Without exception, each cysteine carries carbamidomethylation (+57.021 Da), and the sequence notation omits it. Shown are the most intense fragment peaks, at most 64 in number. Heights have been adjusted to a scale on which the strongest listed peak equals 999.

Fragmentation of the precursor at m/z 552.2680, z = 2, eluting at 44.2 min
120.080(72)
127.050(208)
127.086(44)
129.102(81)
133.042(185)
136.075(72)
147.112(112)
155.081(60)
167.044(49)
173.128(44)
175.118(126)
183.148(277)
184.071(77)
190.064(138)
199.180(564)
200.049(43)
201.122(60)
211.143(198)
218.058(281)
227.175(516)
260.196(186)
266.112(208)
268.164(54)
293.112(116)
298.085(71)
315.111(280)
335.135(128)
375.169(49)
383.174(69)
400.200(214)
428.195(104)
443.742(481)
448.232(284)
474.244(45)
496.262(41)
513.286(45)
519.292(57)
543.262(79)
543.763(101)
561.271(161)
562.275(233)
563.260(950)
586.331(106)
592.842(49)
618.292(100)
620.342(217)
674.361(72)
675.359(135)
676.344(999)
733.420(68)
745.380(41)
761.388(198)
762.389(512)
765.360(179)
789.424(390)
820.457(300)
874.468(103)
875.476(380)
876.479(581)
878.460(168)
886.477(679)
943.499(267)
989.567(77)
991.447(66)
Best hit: CGPLIDLCR (confidence 0.99)
Modified residues: only the fixed ones
Monoisotopic mass: 1102.5263 Da
Precursor error: -4.4 ppm
Intensity explained: 48%
Backbone bonds with an ion: 7 of 8
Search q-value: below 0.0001
Protein: Threonine--tRNA ligase 1, cytoplasmic (TARS1, P26639)
Observed mass: 1102.521 Da
Marked peaks:
mz,ion
127.086,internal GP-28
133.042,a1
155.081,internal GP
175.118,y1
183.148,internal PL-28
190.064,a2
200.049,b2-18
211.143,internal PL
218.058,b2
268.164,internal GPL
315.111,b3
400.200,a4
428.195,b4
443.742,y7^2+
448.232,y3
543.262,precursor-18^2+
543.763,precursor-18^2+ iso1
563.260,y4
676.344,y5
789.424,y6
886.477,y7
943.499,y8
Probable co-eluting peptide: LLISLSQGNR/2 at m/z 550.82, with b2 227.175, y4 474.244, y5 561.271, y7 761.388, y8 874.468

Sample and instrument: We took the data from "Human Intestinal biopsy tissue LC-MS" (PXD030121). The sample was prepared from Homo sapiens. The sample: material: colon biopsy tissue; clinical group: severe ulcerative colitis; treatment: none (no infliximab history). Protease for the digest: trypsin. Spectra were acquired by HCD fragmentation; the instrument was Orbitrap Exploris 480.